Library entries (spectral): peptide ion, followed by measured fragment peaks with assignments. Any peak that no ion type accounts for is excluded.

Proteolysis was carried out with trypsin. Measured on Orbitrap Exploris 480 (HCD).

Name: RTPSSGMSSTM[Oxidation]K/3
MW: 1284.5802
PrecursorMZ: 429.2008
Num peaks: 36
129.10 198 y1-18
130.09 59 y1-17
147.08 45 SS-28 internal
147.11 72 y1
175.07 31 SS internal
212.62 39 b4-18(2+)
230.15 90 y2-64
256.13 58 b5-18(2+)
258.16 171 b2
284.65 77 b6-18(2+)
285.13 32 y5(2+)
294.15 125 y2
331.20 32 y3-64
395.20 123 y3
414.25 60 a4
418.23 135 y4-64
424.23 222 b4-18
442.24 167 b4
482.23 169 y4
501.28 69 a5
505.26 459 y5-64
511.26 118 b5-18
529.27 131 b5
551.25 54 y5-18
558.30 198 a6
568.29 103 b6-18
569.26 463 y5
586.29 999 b6
636.30 87 y6-64
689.34 147 a7
693.32 90 y7-64
700.30 72 y6
717.33 145 b7
739.31 48 y7-18
757.32 59 y7
844.35 32 y8
P(correct): 99%